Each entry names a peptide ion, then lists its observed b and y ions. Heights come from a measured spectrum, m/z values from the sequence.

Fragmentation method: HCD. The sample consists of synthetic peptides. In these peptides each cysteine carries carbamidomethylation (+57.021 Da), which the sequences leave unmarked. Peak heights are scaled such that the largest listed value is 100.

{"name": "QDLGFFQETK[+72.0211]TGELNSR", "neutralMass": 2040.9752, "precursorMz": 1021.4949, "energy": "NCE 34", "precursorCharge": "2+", "x": [175.119,244.093,262.151,357.177,376.194,414.198,489.278,561.267,618.321,675.342,776.390,976.506,1077.553,1206.596,1334.655,1481.723,1628.792,1685.813], "rel": [100,30,7,18,15,8,26,5,11,40,56,31,62,63,58,69,15,25], "ann": ["y1","b2","y2","b3","y3","b4","y4","b5","y5","y6","y7","y8","y9","y10","y11","y12","y13","y14"]}

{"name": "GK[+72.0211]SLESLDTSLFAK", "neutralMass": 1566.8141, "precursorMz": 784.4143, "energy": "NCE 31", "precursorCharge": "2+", "x": [147.113,218.150,258.145,345.177,365.218,458.261,478.302,587.304,666.382,781.409,894.493,981.525,1003.494,1090.526,1110.568,1203.610,1223.652,1310.684], "rel": [41,24,100,55,29,6,3,11,18,22,41,52,2,6,31,3,16,44], "ann": ["y1","y2","b2","b3","y3","b4","y4","b5","y6","y7","y8","y9","b9","b10","y10","b11","y11","y12"]}

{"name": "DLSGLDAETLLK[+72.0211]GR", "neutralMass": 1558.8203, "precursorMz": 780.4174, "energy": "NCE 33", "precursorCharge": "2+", "x": [175.119,229.118,232.140,316.150,373.172,432.257,486.256,545.341,601.283,658.425,672.320,759.472,801.362,888.515,902.410,959.552,1074.579,1187.663,1244.684,1331.717], "rel": [14,32,24,7,27,23,6,26,2,16,3,47,2,42,1,58,100,14,28,26], "ann": ["y1","b2","y2","b3","b4","y3","b5","y4","b6","y5","b7","y6","b8","y7","b9","y8","y9","y10","y11","y12"]}

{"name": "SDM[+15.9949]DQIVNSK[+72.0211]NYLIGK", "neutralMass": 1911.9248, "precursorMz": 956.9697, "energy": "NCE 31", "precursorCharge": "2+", "x": [147.113,203.066,204.134,317.218,350.102,430.302,465.129,593.187,593.366,706.271,805.340,907.525,913.454,919.383,994.557,1006.415,1108.600,1206.531,1207.668,1320.752,1448.811,1563.838,1596.721,1709.805], "rel": [27,14,100,43,34,42,40,55,14,35,9,17,4,1,14,2,51,2,44,11,6,2,3,3], "ann": ["y1","b2","y2","y3","b3","y4","b4","b5","y5","b6","b7","y7","y15++","b8","y8","b9","y9","b10","y10","y11","y12","y13","b13","b14"]}

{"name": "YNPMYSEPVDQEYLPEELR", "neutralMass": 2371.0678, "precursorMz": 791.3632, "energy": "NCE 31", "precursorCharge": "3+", "x": [175.119,209.126,278.114,288.203,322.174,375.166,378.716,417.246,460.248,506.207,546.288,588.798,643.341,669.270,744.372,756.302,756.425,885.345,919.488,982.398,1048.531,1081.466,1176.589,1291.616,1453.594,1487.738,1616.657], "rel": [42,2,29,16,19,11,9,11,6,10,12,2,100,10,13,2,25,7,37,2,12,2,10,12,1,10,1], "ann": ["y1","y3++","b2","y2","y5++","b3","y6++","y3","y7++","b4","y4","y9++","y5","b5","y12++","b6","y6","b7","y7","b8","y8","b9","y9","y10","b12","y12","b13"]}

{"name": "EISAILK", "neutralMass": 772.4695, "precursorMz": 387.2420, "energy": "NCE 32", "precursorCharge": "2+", "x": [147.113,243.134,260.197,266.179,330.166,401.203,514.287,531.350,627.371], "rel": [33,26,20,2,5,13,13,100,1], "ann": ["y1","b2","y2","y5++","b3","b4","b5","y5","b6"]}

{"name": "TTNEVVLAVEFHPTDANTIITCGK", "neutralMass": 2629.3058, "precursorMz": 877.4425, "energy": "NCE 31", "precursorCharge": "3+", "x": [147.113,203.103,204.134,317.146,364.165,446.188,465.213,545.257,546.771,578.297,597.295,644.325,691.381,714.351,719.372,787.885,792.428,852.406,901.941,906.471,937.459,977.508,994.001,1043.536,1092.535,1093.070,1193.583,1290.636,1427.695,1653.812], "rel": [12,43,36,20,60,48,98,21,4,40,2,9,10,4,9,3,21,7,18,6,34,7,62,52,5,7,10,100,17,1], "ann": ["y1","b2","y2","b3","y3","b4","y4","b5","y10++","y5","y11++","b6","y6","y13++","b13++","y14++","y7","y15++","y16++","y8","y17++","y9","y18++","y19++","y10","y20++","y11","y12","y13","b15"]}

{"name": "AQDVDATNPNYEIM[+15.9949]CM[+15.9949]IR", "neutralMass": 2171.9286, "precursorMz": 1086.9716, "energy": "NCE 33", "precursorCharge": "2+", "x": [175.119,200.103,288.203,315.130,414.198,529.225,600.262], "rel": [66,54,9,100,10,18,10], "ann": ["y1","b2","y2","b3","b4","b5","b6"]}

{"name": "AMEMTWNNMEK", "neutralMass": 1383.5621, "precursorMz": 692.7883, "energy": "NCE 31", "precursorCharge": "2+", "x": [147.113,203.085,276.155,332.127,407.196,411.184,463.168,521.239,635.282,657.270,821.361,922.409,1053.449,1182.492], "rel": [45,100,15,44,12,7,4,12,45,3,21,20,15,8], "ann": ["y1","b2","y2","b3","y3","y6++","b4","y4","y5","y10++","y6","y7","y8","y9"]}

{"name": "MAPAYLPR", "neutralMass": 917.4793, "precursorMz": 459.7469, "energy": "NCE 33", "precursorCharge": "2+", "x": [175.119,203.085,272.172,300.138,358.708,385.256,394.227,548.319,619.356,716.409,787.446], "rel": [43,10,16,2,57,21,3,83,100,80,10], "ann": ["y1","b2","y2","b3","y6++","y3","y7++","y4","y5","y6","y7"]}

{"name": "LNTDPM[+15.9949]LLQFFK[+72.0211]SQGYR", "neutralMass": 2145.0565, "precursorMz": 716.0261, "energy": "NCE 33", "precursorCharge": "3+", "x": [175.119,228.134,329.182,338.182,395.204,405.709,444.209,523.262,541.262,610.294,688.297,801.381,810.410,812.408,914.465,957.479,1042.524,1104.547,1232.606,1345.690,1458.774], "rel": [100,30,8,3,14,3,7,12,3,60,18,22,45,5,6,46,7,40,25,6,3], "ann": ["y1","b2","b3","y2","y3","y6++","b4","y4","b5","y5","b6","b7","y6","b13++","b8","y7","b9","y8","y9","y10","y11"]}

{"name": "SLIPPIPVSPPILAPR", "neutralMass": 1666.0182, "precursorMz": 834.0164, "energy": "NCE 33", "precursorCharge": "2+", "x": [175.119,201.123,272.172,314.207,343.209,411.260,425.761,456.293,508.313,523.821,580.364,621.397,628.890,666.430,677.416,763.482,850.515,949.583,1046.636,1159.720,1256.772,1353.825], "rel": [4,10,2,3,2,1,2,1,2,9,1,2,1,1,100,10,11,4,78,5,14,16], "ann": ["y1","b2","y2","b3","y3","b4","y8++","y4","b5","y10++","y11++","b6","y12++","y6","y13++","y7","y8","y9","y10","y11","y12","y13"]}

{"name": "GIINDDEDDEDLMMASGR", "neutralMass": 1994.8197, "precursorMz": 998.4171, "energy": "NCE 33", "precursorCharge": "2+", "x": [171.113,175.119,232.140,284.197,319.172,390.210,521.250,652.291,765.375,880.402,1009.444,1124.471,1239.498,1368.541,1483.568,1598.594,1712.637], "rel": [42,51,25,13,60,63,100,59,52,38,44,40,70,37,51,32,24], "ann": ["b2","y1","y2","b3","y3","y4","y5","y6","y7","y8","y9","y10","y11","y12","y13","y14","y15"]}